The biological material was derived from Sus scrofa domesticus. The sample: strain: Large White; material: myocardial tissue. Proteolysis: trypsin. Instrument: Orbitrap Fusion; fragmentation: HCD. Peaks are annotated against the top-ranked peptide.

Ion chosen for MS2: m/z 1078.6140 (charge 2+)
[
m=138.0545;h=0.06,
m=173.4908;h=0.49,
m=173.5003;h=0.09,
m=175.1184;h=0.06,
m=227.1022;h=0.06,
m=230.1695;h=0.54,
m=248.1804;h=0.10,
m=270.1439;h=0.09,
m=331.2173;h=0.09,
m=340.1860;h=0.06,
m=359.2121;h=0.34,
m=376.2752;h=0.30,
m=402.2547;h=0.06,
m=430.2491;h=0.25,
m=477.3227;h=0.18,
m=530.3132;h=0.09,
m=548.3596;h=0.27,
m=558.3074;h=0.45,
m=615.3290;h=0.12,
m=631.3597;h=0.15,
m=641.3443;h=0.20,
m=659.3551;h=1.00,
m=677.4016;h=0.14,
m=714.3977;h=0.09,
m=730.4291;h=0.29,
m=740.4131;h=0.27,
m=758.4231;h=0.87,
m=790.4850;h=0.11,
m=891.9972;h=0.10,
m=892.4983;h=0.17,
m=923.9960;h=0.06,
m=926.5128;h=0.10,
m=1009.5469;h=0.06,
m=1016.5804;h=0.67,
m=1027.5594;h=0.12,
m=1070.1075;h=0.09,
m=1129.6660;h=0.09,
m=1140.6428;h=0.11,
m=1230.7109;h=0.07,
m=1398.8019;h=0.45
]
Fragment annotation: 376.28: y1 +K(tmt) | 477.32: y2 +T | 548.36: y3 +A | 677.40: y4 +E | 790.49: y5 +L | 1016.58: y7 +PE | 1129.67: y8 +L | 1230.71: y9 +T | 1398.80: y11 +PA | 359.21: b1 +(tmt)-E | 430.25: b2 +A | 558.31: b3 +Q | 659.36: b4 +T | 758.42: b5 +V | 926.51: b7 +PA | 1027.56: b8 +T | 1140.64: b9 +L | 641.34: b4-H2O | 740.41: b5-H2O | 1009.55: b8-H2O | 331.22: a1 | 402.25: a2 | 530.31: a3 | 631.36: a4 | 730.43: a5 | 1070.11: prec-NH3++ | 227.10: internal-PE | 270.14: internal-PAT | 340.19: internal-LPE | 230.17: cleaved tag
Candidate: (tmt)-EAQTVPATLPELEATK(tmt) 0.99
Formula: C90[13C]8H164N20[15N]2O31 | Precursor error: -0.3 ppm | Bonds covered: 13 of 15 | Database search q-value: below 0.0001 | Order taken from the database: P6-A7, P10-E11